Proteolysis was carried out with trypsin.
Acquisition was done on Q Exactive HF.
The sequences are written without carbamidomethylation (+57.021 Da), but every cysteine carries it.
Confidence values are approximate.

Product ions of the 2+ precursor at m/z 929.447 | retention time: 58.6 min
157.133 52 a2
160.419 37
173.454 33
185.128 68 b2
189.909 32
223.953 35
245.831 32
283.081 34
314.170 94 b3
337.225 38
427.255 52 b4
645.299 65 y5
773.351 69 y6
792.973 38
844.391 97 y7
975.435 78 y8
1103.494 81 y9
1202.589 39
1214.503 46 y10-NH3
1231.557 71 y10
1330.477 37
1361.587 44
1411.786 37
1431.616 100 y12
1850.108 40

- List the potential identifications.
  1. AIELAEQQMAQNQNNR (very high)

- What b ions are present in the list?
  b2, b3 and b4.

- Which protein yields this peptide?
  SspF (BATR1942_18835, A0ABN3ZF84), residues 46 to 61.